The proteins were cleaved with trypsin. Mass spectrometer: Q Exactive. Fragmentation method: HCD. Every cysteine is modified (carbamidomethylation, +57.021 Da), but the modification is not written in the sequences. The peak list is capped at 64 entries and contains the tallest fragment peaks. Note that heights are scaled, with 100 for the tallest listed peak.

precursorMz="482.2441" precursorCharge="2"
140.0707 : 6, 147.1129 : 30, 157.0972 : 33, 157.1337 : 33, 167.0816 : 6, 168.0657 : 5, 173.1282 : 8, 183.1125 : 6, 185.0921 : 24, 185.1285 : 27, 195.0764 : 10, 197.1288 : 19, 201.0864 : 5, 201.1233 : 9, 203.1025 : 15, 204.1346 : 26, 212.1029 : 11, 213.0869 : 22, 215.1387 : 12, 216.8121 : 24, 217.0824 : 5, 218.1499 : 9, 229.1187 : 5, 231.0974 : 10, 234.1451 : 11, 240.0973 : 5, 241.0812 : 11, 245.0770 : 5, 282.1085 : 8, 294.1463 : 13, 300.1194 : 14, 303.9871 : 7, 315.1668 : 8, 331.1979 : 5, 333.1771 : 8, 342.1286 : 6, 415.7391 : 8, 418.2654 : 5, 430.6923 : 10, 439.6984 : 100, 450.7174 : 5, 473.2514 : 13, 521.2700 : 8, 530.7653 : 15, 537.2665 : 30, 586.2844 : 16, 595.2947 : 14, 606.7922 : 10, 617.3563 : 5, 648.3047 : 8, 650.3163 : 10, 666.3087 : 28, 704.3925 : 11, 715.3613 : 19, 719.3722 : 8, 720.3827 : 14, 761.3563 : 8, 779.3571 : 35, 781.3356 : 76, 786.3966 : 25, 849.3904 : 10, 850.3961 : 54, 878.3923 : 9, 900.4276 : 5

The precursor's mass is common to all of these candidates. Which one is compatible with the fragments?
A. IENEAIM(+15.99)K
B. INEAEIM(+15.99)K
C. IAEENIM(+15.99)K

IAEENIM(+15.99)K, labeled C. How many b and y ions match? 3 for A, 3 for B and 7 for C.

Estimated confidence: 99%
Labelled peaks: 147.1129 y1, 157.1337 a2, 185.1285 b2, 294.1463 y2, 521.2700 y4, 650.3163 y5, 715.3613 y6-CH4SO, 761.3563 y6-H2O, 779.3571 y6, 786.3966 y7-CH4SO, 850.3961 y7